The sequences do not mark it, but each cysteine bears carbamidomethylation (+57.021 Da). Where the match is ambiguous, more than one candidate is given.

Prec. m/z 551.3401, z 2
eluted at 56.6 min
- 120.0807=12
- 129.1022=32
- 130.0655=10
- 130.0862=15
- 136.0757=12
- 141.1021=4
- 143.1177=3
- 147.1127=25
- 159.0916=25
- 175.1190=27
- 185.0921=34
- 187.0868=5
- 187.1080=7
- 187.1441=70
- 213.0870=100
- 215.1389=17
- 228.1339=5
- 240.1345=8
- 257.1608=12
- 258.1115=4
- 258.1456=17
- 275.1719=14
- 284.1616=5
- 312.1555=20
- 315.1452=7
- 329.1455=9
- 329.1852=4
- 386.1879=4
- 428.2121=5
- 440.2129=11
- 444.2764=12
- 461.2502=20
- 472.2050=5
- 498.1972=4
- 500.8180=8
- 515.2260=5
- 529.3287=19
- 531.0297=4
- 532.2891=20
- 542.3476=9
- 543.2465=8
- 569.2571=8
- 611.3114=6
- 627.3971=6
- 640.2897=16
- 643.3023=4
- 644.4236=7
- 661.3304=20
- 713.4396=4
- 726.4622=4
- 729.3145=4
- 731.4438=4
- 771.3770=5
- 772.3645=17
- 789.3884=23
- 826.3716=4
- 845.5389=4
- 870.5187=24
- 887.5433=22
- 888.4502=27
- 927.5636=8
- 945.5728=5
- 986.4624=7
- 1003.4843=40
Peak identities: 175.1190 (y1 +R), 644.4236 (y5), 887.5433 (y8 +GSV), 444.2764 (y8^2+), 500.8180 (y9^2+ +I), 215.1389 (b2 +TI), 927.5636 (b9), 627.3971 (y5-17), 726.4622 (y6-17), 870.5187 (y8-17), 187.1441 (a2), 240.1345 (int. IGS-18), 258.1456 (int. IGS)
Assignment: TIGSVTVIRR (fair)
Neutral mass: 1100.666 Da

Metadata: Sample source (organism): Dicentrarchus labrax. Recorded for this sample: material: blood serum. Proteolytic enzyme: trypsin. Source instrument: Orbitrap Exploris 480.